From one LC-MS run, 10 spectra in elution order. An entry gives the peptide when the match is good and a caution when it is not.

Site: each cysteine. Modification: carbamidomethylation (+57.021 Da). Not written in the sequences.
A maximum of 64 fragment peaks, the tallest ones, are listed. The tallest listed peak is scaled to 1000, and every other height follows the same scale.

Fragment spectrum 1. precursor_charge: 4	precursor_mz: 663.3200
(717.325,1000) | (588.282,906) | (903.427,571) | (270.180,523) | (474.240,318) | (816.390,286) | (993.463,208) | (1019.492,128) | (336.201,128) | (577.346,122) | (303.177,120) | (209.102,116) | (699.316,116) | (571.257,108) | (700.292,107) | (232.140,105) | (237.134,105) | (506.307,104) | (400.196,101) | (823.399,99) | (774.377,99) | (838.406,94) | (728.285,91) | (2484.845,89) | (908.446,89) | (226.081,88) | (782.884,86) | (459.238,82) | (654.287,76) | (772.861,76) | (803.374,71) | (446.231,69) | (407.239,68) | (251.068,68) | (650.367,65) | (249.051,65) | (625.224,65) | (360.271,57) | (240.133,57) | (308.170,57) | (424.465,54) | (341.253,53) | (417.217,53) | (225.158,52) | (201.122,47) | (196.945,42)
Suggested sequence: AVVVHAGEDDLGRGGNQASVENGNAGR picked at isotope +1 - 0.60; or AVVVHAGEDDLGRGGNQ[+0.9840]ASVENGNAGR - 0.25; or something else - 0.15
Observed mass: 2649.251 Da (M+1 peak)
Peak assignments, assuming the first: 232.140 y2; 303.177 y3; 417.217 y4; 474.240 y5; 588.282 y6; 717.325 y7; 816.390 y8; 903.427 y9; 270.180 b3; 506.307 b5; 577.346 b6; 993.463 b10; 774.377 b16^2+; 838.406 b17^2+; 400.196 y4-NH3; 571.257 y6-NH3; 699.316 y7-H2O; 700.292 y7-NH3; 908.446 b19-H2O^2+; 209.102 internal HA; 237.134 internal VH; 308.170 internal VHA; 336.201 internal VVH; 407.239 internal VVHA

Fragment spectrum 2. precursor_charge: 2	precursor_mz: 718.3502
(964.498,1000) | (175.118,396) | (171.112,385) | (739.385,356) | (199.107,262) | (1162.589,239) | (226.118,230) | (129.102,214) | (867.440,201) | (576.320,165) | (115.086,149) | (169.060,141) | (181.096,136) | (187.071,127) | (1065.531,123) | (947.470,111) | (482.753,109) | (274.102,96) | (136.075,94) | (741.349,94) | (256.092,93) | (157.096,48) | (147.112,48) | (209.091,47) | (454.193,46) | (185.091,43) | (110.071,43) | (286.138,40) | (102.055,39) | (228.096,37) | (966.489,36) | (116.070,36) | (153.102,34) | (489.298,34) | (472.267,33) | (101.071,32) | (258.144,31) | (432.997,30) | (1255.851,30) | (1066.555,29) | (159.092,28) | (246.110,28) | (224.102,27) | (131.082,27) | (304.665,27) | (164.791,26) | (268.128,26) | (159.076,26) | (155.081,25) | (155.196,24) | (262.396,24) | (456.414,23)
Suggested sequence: EGSPTPQYSWKR - 0.99
Elemental formula: C64H94N18O20
Observed mass: 1434.686 Da
Order not fixed by the main ion series: E1-G2, W10-K11
Peak assignments: 175.118 y1; 489.298 y3; 576.320 y4; 739.385 y5; 867.440 y6; 964.498 y7; 482.753 y7^2+; 1065.531 y8; 1162.589 y9; 187.071 b2; 274.102 b3; 472.267 y3-NH3; 947.470 y7-NH3; 169.060 b2-H2O; 256.092 b3-H2O; 454.193 b5-H2O; 102.055 a1; 159.076 a2; 246.110 a3; 157.096 internal SP-CO; 171.112 internal PT-CO; 181.096 internal PT-H2O; 185.091 internal SP; 199.107 internal PT; 226.118 internal PQ; 268.128 internal SPT-H2O; 286.138 internal SPT; 101.071 immonium Q; 136.075 immonium Y; 159.092 immonium W

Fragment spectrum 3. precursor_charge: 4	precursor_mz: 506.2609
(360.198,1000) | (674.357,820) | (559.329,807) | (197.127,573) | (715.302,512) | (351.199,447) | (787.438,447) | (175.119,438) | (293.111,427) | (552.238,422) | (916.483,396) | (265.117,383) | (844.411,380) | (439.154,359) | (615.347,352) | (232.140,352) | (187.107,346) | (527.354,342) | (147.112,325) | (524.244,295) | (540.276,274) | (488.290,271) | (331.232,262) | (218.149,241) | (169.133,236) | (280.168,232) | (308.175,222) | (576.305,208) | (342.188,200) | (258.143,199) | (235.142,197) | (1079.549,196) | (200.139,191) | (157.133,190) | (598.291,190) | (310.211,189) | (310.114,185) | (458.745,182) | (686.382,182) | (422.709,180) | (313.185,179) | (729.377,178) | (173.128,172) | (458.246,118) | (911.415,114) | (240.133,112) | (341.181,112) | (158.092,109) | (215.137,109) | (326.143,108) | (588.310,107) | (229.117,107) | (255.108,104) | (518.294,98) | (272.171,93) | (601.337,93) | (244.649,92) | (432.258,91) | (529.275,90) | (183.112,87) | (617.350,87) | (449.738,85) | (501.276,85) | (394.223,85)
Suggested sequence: DRKESLDVYELDAKQGR - 0.99
Elemental formula: C85H140N26O31
Observed mass: 2021.014 Da
Order not fixed by the main ion series: D1-E4, S5-L6
Peak assignments: 175.119 y1; 232.140 y2; 360.198 y3; 488.290 y4; 244.649 y4^2+; 559.329 y5; 280.168 y5^2+; 674.357 y6; 787.438 y7; 394.223 y7^2+; 916.483 y8; 458.745 y8^2+; 1079.549 y9; 540.276 y9^2+; 529.275 b4; 729.377 b6; 844.411 b7; 422.709 b7^2+; 158.092 y1-NH3; 342.188 y3-H2O; 449.738 y8-H2O^2+; 255.108 b2-NH3; 598.291 b5-H2O; 501.276 a4; 200.139 internal AK; 229.117 internal LD; 240.133 internal KE-H2O; 258.143 internal KE; 265.117 internal YE-CO; 293.111 internal YE
Likely also present: HGDEIYIAPSGVQK (3+), giving 147.112 y1; 310.114 b3; 439.154 b4; 518.294 y5; 552.238 b5; 615.347 y6; 686.382 y7; 715.302 b6

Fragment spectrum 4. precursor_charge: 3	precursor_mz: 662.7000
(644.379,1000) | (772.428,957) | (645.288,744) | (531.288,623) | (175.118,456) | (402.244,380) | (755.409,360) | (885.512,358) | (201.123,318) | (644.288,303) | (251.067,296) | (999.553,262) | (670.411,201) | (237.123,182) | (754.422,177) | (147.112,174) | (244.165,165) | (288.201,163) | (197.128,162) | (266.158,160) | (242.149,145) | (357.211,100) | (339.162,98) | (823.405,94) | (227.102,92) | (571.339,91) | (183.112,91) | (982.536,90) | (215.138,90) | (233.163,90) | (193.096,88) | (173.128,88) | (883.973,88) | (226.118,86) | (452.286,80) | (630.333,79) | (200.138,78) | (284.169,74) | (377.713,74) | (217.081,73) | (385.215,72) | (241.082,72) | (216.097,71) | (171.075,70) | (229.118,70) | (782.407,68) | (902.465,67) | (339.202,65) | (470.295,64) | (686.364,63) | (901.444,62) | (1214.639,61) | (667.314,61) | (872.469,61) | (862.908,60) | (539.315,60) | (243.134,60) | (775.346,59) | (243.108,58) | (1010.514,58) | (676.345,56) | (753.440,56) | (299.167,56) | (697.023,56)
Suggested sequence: LDKLTVTSQNLQLENLR picked at isotope +1 - 0.50; or LDKLTVTSQ[+0.9840]NLQLENLR - 0.35
Observed mass: 1985.078 Da (M+1 peak)
Peak assignments, assuming the first: 175.118 y1; 288.201 y2; 402.244 y3; 531.288 y4; 772.428 y6; 885.512 y7; 999.553 y8; 1214.639 y10; 229.118 b2; 357.211 b3; 470.295 b4; 571.339 b5; 670.411 b6; 385.215 y3-NH3; 755.409 y6-NH3; 982.536 y8-NH3; 339.202 b3-H2O; 452.286 b4-H2O; 753.440 b7-H2O; 201.123 a2; 197.128 internal LT-H2O; 215.138 internal LT; 216.097 internal SQ; 242.149 internal LQ; 243.108 internal QN; 243.134 internal LE

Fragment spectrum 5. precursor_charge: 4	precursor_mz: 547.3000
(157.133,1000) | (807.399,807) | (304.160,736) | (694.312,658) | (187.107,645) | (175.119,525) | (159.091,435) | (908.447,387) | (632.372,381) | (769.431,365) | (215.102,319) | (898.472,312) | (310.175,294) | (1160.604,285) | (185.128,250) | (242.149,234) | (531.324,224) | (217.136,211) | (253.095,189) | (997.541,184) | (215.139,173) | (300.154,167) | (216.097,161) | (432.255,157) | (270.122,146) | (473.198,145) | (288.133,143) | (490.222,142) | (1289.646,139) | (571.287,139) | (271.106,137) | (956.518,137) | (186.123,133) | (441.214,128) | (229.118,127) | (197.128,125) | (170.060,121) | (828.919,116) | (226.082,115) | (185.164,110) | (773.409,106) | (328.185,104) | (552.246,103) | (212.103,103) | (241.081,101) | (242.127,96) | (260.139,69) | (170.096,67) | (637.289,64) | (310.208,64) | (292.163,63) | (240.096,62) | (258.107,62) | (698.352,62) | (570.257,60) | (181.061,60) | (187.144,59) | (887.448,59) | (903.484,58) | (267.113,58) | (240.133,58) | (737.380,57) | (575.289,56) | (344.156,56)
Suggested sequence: ALDVIQAGKEYVEHTVKER picked at isotope +1 - 0.90
Elemental formula: C96H157N27O31
Observed mass: 2185.171 Da (M+1 peak)
Order not fixed by the main ion series: A1-L2, V4-Q6, A7-K9
Peak assignments: 175.119 y1; 304.160 y2; 432.255 y3; 531.324 y4; 632.372 y5; 769.431 y6; 898.472 y7; 997.541 y8; 1160.604 y9; 1289.646 y10; 773.409 y13^2+; 185.128 b2; 300.154 b3; 828.919 y14-NH3^2+; 157.133 a2; 328.185 internal LDV

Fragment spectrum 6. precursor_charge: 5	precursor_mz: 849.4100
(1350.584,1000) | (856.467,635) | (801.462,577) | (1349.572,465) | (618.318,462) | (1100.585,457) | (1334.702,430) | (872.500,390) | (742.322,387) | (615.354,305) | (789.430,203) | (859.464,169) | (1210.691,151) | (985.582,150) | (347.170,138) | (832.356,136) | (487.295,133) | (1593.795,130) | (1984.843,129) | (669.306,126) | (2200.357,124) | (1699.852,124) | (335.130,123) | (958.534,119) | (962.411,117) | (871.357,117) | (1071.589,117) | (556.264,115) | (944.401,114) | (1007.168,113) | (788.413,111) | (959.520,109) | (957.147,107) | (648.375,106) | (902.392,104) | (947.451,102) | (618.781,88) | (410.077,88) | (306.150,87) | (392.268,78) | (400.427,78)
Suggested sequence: FHRDADETKEWIEEKNQALNTDNYGHDLASVQALQR picked at isotope +1 - 0.85; or something else - 0.15
Elemental formula: C182H277N55O63
Observed mass: 4242.014 Da (M+1 peak)
Order not fixed by the main ion series: F1-D4, A5-D6, T8-H26, S30-V31, A33-R36
Peak assignments: 487.295 y4; 615.354 y5; 801.462 y7; 872.500 y8; 985.582 y9; 1100.585 y10; 556.264 b4; 742.322 b6; 871.357 b7; 335.130 internal NYG

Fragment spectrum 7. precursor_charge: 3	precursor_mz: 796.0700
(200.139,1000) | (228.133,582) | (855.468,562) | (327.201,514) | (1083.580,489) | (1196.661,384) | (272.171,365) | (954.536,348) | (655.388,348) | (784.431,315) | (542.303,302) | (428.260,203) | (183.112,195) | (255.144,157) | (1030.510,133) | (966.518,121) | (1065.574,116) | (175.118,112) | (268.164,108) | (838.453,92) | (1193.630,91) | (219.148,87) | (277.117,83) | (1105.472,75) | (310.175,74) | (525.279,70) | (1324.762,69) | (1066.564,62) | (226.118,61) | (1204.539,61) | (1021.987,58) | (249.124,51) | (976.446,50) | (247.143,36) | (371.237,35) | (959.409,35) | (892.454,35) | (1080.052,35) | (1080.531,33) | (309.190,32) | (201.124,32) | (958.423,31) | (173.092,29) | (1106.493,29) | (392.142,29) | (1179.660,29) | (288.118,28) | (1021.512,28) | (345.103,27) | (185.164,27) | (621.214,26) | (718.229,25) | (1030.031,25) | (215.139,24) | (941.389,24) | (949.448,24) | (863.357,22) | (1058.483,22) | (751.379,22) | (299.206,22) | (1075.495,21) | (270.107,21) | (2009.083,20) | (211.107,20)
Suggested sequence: NLVFEDN[+0.9840]DNKLEVAELNGVPR - 0.55; or NLVFEDNDN[+0.9840]KLEVAELNGVPR - 0.35; or NLVFEDNDNKLEVAELNGVPR picked at isotope +1 - 0.05
Observed mass: 2385.188 Da
Peak assignments, assuming the first: 175.118 y1; 272.171 y2; 371.237 y3; 428.260 y4; 542.303 y5; 655.388 y6; 784.431 y7; 855.468 y8; 954.536 y9; 1083.580 y10; 1196.661 y11; 1324.762 y12; 892.454 y16^2+; 1030.510 y18^2+; 228.133 b2; 327.201 b3; 255.144 y2-NH3; 525.279 y5-NH3; 1065.574 y10-H2O; 1066.564 y10-NH3; 1021.987 y18-NH3^2+; 211.107 b2-NH3; 309.190 b3-H2O; 310.175 b3-NH3; 200.139 a2; 299.206 a3; 219.148 internal VF-CO; 247.143 internal VF; 249.124 internal FE-CO; 277.117 internal FE; 345.103 internal N[+0.9840]DN; 392.142 internal FED

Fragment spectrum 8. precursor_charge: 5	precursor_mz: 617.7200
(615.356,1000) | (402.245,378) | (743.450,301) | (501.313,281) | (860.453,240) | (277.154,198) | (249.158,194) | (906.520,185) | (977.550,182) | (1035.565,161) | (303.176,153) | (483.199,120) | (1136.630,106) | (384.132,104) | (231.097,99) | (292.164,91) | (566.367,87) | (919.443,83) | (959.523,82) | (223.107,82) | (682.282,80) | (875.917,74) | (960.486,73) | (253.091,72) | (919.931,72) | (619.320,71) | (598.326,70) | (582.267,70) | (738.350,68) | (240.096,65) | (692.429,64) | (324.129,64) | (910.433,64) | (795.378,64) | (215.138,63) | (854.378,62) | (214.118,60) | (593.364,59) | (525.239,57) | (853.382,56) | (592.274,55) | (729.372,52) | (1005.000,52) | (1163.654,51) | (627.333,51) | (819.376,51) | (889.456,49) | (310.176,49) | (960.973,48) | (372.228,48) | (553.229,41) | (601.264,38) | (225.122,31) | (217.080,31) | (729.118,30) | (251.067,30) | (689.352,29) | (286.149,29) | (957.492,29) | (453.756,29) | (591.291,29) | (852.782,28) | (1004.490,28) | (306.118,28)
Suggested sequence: AVTEQGHELSNEERNLLSVAYKNVVGAR picked at isotope +1 - 0.85; or something else - 0.15
Elemental formula: C131H215N41O45
Observed mass: 3083.564 Da (M+1 peak)
Order not fixed by the main ion series: A1-N11, E12-L17, G26-R28
Peak assignments: 303.176 y3; 402.245 y4; 501.313 y5; 615.356 y6; 743.450 y7; 372.228 y7^2+; 906.520 y8; 453.756 y8^2+; 977.550 y9; 1163.654 y11; 959.523 y17^2+; 960.973 b17^2+; 1004.490 b18^2+; 286.149 y3-NH3; 598.326 y6-NH3; 214.118 internal NV; 231.097 internal TE; 292.164 internal YK; 306.118 internal GHE-H2O; 324.129 internal GHE; 1005.000 b18^2+ isotope

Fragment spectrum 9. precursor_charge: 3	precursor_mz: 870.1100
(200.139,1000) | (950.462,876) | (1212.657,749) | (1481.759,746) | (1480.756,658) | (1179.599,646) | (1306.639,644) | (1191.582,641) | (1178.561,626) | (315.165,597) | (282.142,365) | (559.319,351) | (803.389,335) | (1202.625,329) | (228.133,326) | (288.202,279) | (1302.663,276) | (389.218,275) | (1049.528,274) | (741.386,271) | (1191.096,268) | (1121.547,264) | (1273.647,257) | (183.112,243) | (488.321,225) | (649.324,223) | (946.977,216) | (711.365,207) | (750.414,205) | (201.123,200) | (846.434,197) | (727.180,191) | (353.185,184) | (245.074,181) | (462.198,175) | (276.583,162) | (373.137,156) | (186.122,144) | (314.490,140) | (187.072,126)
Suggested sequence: NLPYKVTQ[+0.9840]DELKEVFEDAAEIR - 0.65; or NLPYKVTQDELKEVFEDAAEIR picked at isotope +1 - 0.20; or something else - 0.15
Observed mass: 2607.308 Da
Peak assignments, assuming the first: 288.202 y2; 559.319 y5; 803.389 y7; 950.462 y8; 1049.528 y9; 1178.561 y10; 1306.639 y11; 1191.096 y20^2+; 228.133 b2; 1302.663 b11; 200.139 a2; 389.218 internal PYK

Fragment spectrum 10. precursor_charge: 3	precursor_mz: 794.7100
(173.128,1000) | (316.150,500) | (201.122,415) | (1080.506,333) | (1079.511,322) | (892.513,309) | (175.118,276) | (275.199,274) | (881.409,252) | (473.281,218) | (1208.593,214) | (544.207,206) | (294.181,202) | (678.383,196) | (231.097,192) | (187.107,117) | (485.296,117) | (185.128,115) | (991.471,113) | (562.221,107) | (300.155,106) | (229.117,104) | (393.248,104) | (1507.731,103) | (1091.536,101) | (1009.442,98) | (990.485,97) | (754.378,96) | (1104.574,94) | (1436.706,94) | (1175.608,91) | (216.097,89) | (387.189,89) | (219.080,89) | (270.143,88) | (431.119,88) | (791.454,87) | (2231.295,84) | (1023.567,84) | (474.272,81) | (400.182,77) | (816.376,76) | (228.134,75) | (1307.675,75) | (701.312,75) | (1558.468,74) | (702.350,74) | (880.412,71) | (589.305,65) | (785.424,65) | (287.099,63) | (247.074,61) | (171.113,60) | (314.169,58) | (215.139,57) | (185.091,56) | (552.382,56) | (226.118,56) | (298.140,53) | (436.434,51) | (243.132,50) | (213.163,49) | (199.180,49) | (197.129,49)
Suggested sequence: SLDMDSIIAEVKAQYEDIAN[+0.9840]R - 0.90
Elemental formula: C101H164N26O38S
Observed mass: 2381.108 Da
Order not fixed by the main ion series: S1-L2, M4-D5, S6-I8, Y15-E16, I18-N20
Peak assignments: 175.118 y1; 474.272 y4; 589.305 y5; 881.409 y7; 1009.442 y8; 1080.506 y9; 1208.593 y10; 1307.675 y11; 1436.706 y12; 1507.731 y13; 754.378 y13^2+; 1091.536 y19^2+; 201.122 b2; 316.150 b3; 562.221 b5; 701.312 y6-NH3; 991.471 y8-H2O; 298.140 b3-H2O; 544.207 b5-H2O; 173.128 a2; 185.128 internal IA; 219.080 internal DM-CO; 247.074 internal DM; 300.155 internal AEV

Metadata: The origin of the sample is Homo sapiens. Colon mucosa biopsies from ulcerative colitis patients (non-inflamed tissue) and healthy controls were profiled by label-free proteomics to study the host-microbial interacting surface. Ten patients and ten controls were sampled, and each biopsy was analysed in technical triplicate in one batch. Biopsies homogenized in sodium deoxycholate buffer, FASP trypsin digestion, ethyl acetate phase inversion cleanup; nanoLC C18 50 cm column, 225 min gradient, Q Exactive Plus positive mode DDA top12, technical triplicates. Conditions of this sample: material: colon mucosa biopsy (sigmoid); clinical group: ulcerative colitis (non-inflamed tissue); method: nanoLC C18, Q Exactive Plus, positive DDA, label-free. Cleaved with trypsin. Acquired with HCD fragmentation.